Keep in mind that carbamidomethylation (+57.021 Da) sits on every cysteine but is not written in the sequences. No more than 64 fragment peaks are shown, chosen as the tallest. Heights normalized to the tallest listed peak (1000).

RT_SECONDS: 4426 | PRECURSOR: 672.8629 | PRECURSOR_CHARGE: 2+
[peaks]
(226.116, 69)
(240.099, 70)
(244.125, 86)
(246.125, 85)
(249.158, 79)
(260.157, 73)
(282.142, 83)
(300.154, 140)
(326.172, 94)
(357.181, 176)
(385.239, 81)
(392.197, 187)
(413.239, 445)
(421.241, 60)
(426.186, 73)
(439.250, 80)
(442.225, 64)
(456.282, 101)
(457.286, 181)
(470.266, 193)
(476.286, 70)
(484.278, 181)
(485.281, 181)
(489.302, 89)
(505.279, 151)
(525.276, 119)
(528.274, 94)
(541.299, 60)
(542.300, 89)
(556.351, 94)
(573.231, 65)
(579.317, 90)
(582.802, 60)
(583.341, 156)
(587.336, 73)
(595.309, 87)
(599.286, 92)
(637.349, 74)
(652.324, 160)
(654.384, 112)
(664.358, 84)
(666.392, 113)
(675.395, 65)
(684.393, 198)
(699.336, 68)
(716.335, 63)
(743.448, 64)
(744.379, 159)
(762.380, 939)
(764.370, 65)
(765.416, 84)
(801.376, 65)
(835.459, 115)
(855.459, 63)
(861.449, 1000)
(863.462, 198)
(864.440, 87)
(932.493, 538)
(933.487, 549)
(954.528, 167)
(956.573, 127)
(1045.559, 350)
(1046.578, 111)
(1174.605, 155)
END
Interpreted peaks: 392.197 [y3] | 505.279 [y4] | 762.380 [y6] | 861.449 [y7] | 932.493 [y8] | 1045.559 [y9] | 1174.605 [y10] | 300.154 [b3] | 413.239 [b4] | 484.278 [b5] | 583.341 [b6] | 244.125 [y2-NH3] | 744.379 [y6-H2O] | 282.142 [b3-H2O] | 456.282 [a5] | 664.358 [parent-NH3++]
Potential peptides:
- GLELAVEQIMNK | firm, 99%
Modifications: none | Formula: C58H101N15O19S | Intensity explained: 48% | Bonds covered: 7 of 11 | Taxon: Flavobacterium johnsoniae | Order not shown by the fragments: G1-L2, E7-Q8, M10-K12

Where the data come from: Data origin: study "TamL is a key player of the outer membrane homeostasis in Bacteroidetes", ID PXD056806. Organism: Flavobacterium johnsoniae. Experimental condition: medium: CYE medium. Protein digestion was performed with trypsin. MS/MS acquired on timsTOF Pro.